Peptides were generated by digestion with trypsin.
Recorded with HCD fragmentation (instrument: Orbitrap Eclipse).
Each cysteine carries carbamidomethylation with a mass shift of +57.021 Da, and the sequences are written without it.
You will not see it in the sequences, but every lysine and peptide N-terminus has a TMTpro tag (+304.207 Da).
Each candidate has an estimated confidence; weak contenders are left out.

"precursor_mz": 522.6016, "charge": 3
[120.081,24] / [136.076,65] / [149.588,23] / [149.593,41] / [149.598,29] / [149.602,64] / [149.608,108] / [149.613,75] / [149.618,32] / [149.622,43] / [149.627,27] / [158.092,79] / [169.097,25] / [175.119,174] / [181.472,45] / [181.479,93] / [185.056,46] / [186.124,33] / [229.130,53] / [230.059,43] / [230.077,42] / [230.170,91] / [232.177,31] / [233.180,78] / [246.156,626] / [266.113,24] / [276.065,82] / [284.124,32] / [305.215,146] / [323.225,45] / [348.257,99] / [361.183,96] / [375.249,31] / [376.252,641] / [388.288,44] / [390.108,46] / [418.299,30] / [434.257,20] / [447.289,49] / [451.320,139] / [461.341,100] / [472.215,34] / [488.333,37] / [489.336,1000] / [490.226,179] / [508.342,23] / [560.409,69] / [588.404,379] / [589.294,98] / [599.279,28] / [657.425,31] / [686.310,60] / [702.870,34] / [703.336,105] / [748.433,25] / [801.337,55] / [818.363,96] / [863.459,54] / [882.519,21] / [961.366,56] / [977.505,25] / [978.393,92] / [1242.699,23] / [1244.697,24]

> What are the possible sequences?
ALVCDNVEDAR (prob. 99%)

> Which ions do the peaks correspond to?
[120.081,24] ? / [136.076,65] ? / [149.588,23] ? / [149.593,41] ? / [149.598,29] ? / [149.602,64] ? / [149.608,108] ? / [149.613,75] ? / [149.618,32] ? / [149.622,43] ? / [149.627,27] ? / [158.092,79] y1-NH3 / [169.097,25] ? / [175.119,174] y1 / [181.472,45] ? / [181.479,93] ? / [185.056,46] ? / [186.124,33] ? / [229.130,53] y2-NH3 / [230.059,43] ? / [230.077,42] int(DN) / [230.170,91] ? / [232.177,31] ? / [233.180,78] ? / [246.156,626] y2 / [266.113,24] ? / [276.065,82] int(CD) / [284.124,32] ? / [305.215,146] tag ion / [323.225,45] ? / [348.257,99] a1 / [361.183,96] y3 / [375.249,31] ? / [376.252,641] b1 / [388.288,44] ? / [390.108,46] int(CDN) / [418.299,30] ? / [434.257,20] ? / [447.289,49] ? / [451.320,139] ? / [461.341,100] a2 / [472.215,34] y4-H2O / [488.333,37] ? / [489.336,1000] b2 / [490.226,179] y4 / [508.342,23] ? / [560.409,69] a3 / [588.404,379] b3 / [589.294,98] y5 / [599.279,28] ? / [657.425,31] ? / [686.310,60] y6-NH3 / [702.870,34] ? / [703.336,105] y6 / [748.433,25] b4 / [801.337,55] y7-NH3 / [818.363,96] y7 / [863.459,54] b5 / [882.519,21] ? / [961.366,56] y8-NH3 / [977.505,25] b6 / [978.393,92] y8 / [1242.699,23] ? / [1244.697,24] ?

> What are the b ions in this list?
b1, b2, b3, b4, b5 and b6.